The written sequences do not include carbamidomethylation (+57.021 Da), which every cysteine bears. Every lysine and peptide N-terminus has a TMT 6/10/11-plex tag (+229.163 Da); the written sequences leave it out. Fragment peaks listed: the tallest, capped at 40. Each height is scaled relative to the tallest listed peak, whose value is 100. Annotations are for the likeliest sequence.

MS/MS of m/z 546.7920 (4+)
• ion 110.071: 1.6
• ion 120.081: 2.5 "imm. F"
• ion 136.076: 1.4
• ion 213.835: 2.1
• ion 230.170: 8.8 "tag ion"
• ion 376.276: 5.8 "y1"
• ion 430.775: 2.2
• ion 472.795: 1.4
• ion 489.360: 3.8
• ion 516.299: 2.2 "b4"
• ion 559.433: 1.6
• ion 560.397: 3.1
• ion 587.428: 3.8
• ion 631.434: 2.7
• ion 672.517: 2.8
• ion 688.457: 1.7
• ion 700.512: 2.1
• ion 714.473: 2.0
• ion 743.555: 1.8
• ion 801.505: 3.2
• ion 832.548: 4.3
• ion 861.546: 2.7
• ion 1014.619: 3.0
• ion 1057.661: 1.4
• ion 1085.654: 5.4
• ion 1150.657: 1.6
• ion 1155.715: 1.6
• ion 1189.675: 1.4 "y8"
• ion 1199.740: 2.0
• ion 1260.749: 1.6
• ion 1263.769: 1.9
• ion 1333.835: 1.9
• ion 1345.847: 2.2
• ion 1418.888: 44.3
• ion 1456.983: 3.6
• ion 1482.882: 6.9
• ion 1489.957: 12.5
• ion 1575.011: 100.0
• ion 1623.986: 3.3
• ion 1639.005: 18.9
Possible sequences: {"AASGFNAM[+15.9949]EDAQTLRK": "60%"}

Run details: The origin of the sample is Homo sapiens. Sample conditions: material: esophageal biopsy; multiplexed: Barrett's esophagus, paired adjacent normal and non-Barrett's control biopsies. The peptides result from digestion with trypsin. Acquisition instrument: Q Exactive HF-X. Multiply charged fragments may be listed at their singly charged m/z, since the data were charge-deconvoluted.